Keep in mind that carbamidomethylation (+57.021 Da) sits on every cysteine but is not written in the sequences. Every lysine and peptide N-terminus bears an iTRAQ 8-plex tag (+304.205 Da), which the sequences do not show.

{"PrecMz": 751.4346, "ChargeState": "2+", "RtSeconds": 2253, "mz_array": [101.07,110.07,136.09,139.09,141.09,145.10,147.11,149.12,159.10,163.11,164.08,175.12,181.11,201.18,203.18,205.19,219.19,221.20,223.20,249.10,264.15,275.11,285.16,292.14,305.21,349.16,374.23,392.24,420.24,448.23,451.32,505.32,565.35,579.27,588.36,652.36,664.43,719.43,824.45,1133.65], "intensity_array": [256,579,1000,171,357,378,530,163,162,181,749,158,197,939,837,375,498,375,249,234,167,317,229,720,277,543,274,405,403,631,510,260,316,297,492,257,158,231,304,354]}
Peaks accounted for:
- y1+ +K, 451.32
- y2+ +N, 565.35
- y3+ +V, 664.43
- b1+ +S, 392.24
- b2+ +L, 505.32
- b3+ +M[Oxidation], 652.36
- b3-CH4SO+, 588.36
- precursor-CH4SO++, 719.43
Peptide: SLM[Oxidation]WVNK [good]
Mods: oxidation on M3
Calculated monoisotopic mass: 1500.8584 Da
Precursor error: -2.5 ppm
Share of listed intensity explained: 17%
From protein: CB1 cannabinoid receptor-interacting protein 1 (CNRIP1, A0A452EYK4)
Organism: Capra hircus
Stretches of unproven order: none

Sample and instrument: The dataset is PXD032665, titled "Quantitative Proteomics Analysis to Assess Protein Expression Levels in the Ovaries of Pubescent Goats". organism=Capra hircus. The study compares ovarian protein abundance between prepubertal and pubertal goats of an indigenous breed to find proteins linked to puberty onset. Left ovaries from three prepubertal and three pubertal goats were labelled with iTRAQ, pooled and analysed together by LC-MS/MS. Sample details: strain: Anhui white goat; material: ovary; itraq mix: prepubertal and pubertal ovaries. Protease used: trypsin. The spectra were recorded on Q Exactive HF.